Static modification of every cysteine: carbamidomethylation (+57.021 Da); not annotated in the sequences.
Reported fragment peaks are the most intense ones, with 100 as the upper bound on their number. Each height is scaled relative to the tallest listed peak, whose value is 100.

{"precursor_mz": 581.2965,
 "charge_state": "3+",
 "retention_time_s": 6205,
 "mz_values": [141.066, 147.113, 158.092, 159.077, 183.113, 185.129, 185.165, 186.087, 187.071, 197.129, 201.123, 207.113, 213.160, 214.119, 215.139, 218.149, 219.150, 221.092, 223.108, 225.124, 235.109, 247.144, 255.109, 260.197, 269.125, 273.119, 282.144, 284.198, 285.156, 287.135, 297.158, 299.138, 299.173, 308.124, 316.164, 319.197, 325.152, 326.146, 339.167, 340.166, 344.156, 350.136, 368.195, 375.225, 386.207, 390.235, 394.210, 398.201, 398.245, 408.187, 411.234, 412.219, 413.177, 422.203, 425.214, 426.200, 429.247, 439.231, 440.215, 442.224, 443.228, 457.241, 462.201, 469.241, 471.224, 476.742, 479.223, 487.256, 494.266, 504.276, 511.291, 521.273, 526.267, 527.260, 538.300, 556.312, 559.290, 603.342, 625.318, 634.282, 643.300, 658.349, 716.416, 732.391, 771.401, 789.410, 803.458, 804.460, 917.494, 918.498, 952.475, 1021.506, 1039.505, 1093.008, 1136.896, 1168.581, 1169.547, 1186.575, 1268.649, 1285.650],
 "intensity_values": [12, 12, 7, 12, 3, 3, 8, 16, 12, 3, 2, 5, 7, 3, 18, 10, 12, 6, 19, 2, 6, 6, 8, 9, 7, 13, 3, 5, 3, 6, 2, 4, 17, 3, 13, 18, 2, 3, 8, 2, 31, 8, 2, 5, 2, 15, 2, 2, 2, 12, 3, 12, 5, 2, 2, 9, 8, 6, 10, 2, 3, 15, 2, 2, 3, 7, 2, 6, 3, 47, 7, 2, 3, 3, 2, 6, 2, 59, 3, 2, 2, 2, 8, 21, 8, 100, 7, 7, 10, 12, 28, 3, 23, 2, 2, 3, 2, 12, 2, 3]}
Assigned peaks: 789.410 = y_8, 603.342 = y_6, 504.276 = y_5, 344.156 = b_4, 952.475 = y_9, 1039.505 = y_10, 732.391 = y_7, 319.197 = y_3, 299.173 = internal NAI, 186.087 = internal NA, 390.235 = y_4, 457.241 = b_5, 316.164 = a_4, 273.119 = b_3, 1186.575 = y_11, 159.077 = b_2, 219.150 = internal VF-CO, 147.113 = y_1, 187.071 = internal GE, 141.066 = b_2-H2O, 218.149 = y_2, 440.215 = b_5-NH3, 185.165 = internal IV-CO, 350.136 = internal YGE, 771.401 = y_8-H2O, 255.109 = b_3-H2O, 429.247 = a_5, 476.742 = y_9++, 269.125 = internal TNA-H2O, 213.160 = internal IV, 158.092 = internal NA-CO, 556.312 = b_6, 221.092 = internal YG, 287.135 = internal TNA, 487.256 = y_5-NH3, 235.109 = internal FS, 247.144 = internal VF, 439.231 = b_5-H2O, 207.113 = internal FS-CO, 284.198 = internal AIV, 326.146 = b_4-H2O, 185.129 = internal AI, 1021.506 = y_10-H2O, 285.156 = internal VNA, 214.119 = internal VN, 1285.650 = y_12, 308.124 = internal SYG, 1169.547 = y_11-NH3, 538.300 = b_6-H2O, 386.207 = y_8-H2O++, 201.123 = y_2-NH3
Best candidate: GTNAIVFSYGEVNATAK - firm
Molecular formula: C77H120N20O26 | Calculated monoisotopic mass: 1740.8683 Da | Taxon: Bdellovibrio bacteriovorus | Observed mass: 1740.868 Da | Order taken from the database: G1-T2

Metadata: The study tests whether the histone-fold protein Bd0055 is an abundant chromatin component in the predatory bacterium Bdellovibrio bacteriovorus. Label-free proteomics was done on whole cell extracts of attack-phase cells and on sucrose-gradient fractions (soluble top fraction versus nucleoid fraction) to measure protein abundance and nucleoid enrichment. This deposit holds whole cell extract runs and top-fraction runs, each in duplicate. Enzymatic digestion was performed using trypsin. Fragmented by HCD.